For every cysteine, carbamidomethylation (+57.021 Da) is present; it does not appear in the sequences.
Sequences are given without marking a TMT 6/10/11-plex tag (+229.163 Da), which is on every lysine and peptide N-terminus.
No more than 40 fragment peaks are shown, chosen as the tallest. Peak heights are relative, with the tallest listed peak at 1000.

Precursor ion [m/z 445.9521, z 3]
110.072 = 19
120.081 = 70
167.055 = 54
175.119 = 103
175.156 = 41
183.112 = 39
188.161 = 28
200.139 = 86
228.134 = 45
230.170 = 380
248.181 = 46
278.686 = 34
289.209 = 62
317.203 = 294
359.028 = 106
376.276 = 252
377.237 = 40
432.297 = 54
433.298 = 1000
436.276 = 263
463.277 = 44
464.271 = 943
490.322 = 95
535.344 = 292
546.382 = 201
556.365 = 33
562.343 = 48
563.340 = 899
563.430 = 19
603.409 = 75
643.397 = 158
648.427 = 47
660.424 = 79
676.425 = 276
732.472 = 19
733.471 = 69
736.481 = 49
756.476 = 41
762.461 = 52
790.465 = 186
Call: SFVLNLGK - firm
Theoretical neutral mass: 1334.8328 Da
Precursor mass error: +1.3 ppm
Share of listed intensity explained: 84%
Bond coverage: 7 of 7
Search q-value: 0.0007
From protein: Galectin-1 (LGALS1, P09382)
Location: 30-37
Order taken from the database: none
Peak assignments:
ion	m/z
y1	376.276
y2	433.298
y3	546.382
y4	660.424
b1	317.203
b2	464.271
b3	563.340
b4	676.425
b5	790.465
y4-NH3	643.397
y5-NH3	756.476
a1	289.209
a2	436.276
a3	535.344
a4	648.427
int LN-CO	200.139
int LN	228.134
imm F	120.081
whole tag	230.170

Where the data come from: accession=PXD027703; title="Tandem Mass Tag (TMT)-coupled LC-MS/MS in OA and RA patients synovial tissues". This one is from Homo sapiens. Experimental condition: run type: fraction series; material: synovial tissue; mixed groups: rheumatoid arthritis pools and osteoarthritis pools; extract: high pH reversed-phase peptide fraction. Proteolysis: trypsin. The fragmentation method was HCD, and the measurements were made on Q Exactive.